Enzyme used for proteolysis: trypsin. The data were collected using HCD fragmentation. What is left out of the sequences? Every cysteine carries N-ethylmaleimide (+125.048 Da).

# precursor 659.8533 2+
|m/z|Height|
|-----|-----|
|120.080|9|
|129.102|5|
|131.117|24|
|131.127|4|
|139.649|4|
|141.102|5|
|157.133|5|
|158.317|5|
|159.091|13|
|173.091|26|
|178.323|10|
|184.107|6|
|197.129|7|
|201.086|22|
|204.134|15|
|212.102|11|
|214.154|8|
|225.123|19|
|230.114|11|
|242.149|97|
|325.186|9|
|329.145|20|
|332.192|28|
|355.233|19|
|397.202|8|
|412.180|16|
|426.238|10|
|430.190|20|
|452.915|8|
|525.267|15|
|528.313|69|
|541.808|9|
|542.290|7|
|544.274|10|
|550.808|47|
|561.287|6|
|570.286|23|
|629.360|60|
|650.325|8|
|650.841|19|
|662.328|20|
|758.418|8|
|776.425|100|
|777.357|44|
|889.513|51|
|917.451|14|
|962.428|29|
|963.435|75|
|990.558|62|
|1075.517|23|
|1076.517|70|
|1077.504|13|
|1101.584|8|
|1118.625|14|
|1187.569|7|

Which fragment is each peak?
{"y2": 204.134, "y4": 332.192, "y6": 528.313, "y7": 629.360, "y8": 776.425, "y9": 889.513, "y10": 990.558, "y11": 1118.625, "b2": 201.086, "b3": 329.145, "b4": 430.190, "y1-18": 129.102, "y8-18": 758.418, "y11-17": 1101.584, "y11-18^2": 550.808, "b4-18": 412.180, "b5-18": 525.267, "a2": 173.091, "prec-18^2": 650.841, "internal PV": 197.129, "internal QT-18": 212.102, "internal QT": 230.114, "internal PVGA": 325.186, "imm(F)": 120.080}

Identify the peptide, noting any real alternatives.
1. AEQTLFTPVGAGK (99%)

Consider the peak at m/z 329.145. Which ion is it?
m/z 329.145: b3, the first 3 residues (AEQ), charge 1+.

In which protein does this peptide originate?
Pseudouridylate synthase (Rt10032_c05g2179, A0A511KCY2, Rhodotorula toruloides), residues 584 to 596; it is shared, with other genes numbering 3.

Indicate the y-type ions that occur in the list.
y2, y4, y6, y7, y8, y9, y10 and y11.

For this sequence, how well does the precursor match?
-0.6 ppm, based on a calculated m/z of 659.8537.